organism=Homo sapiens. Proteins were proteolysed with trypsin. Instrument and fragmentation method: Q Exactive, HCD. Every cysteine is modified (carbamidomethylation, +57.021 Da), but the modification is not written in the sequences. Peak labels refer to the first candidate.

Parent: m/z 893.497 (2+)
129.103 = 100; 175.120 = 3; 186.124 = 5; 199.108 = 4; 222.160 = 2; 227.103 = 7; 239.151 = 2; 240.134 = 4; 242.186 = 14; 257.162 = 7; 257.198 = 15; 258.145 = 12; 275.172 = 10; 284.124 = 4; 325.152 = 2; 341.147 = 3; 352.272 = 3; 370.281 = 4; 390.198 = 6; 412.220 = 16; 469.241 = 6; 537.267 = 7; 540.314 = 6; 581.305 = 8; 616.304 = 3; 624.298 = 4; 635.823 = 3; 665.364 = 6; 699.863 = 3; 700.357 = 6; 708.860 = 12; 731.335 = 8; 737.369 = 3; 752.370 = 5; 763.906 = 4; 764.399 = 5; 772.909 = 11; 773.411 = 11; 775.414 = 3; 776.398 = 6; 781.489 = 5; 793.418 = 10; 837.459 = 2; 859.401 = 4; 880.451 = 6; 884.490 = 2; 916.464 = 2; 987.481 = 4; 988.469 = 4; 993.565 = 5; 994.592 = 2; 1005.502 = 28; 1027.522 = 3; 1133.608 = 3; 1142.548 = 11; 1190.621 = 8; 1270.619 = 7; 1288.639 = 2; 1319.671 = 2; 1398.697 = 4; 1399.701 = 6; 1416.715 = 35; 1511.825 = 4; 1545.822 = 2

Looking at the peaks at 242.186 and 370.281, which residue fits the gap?
The gap is 128.095, which matches lysine (K), residue mass 128.095.

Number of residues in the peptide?
Peptide length = 15 residues.

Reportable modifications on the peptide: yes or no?
Negative.

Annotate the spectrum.
275.17 -> y2 +QK; 390.20 -> y3 +D; 537.27 -> y4 +F; 665.36 -> y5 +K; 793.42 -> y6 +Q; 1005.50 -> y8 +PD; 1190.62 -> y10 +GK; 1319.67 -> y11 +E; 1416.72 -> y12 +P; 708.86 -> y12^2; 772.91 -> y13^2 +K; 242.19 -> b2 +IK; 370.28 -> b3 +K; 781.49 -> b7; 1511.83 -> b13; 129.10 -> y1-H2O; 257.16 -> y2-H2O; 258.15 -> y2-NH3; 775.41 -> y6-H2O; 776.40 -> y6-NH3; 988.47 -> y8-NH3; 1398.70 -> y12-H2O; 763.91 -> y13-H2O^2; 764.40 -> y13-NH3^2; 352.27 -> b3-H2O; 884.49 -> prec-H2O^2; 186.12 -> int(GK); 199.11 -> int(PE-CO); 227.10 -> int(PE); 257.20 -> int(KK); 284.12 -> int(PEG); 341.15 -> int(PDQ); 412.22 -> int(KPEG); 469.24 -> int(KPDQ); 624.30 -> int(PEGKPD); 731.34 -> int(PDQKFD); 773.41 -> y13^2 iso1; 1399.70 -> y12-H2O iso1

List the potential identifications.
IKKPEGKPDQKFDQK
Conf.: 99%
Next best: -

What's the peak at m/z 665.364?
Peak m/z 665.364 -> y5: the last 5 residues (KFDQK), charge 1+.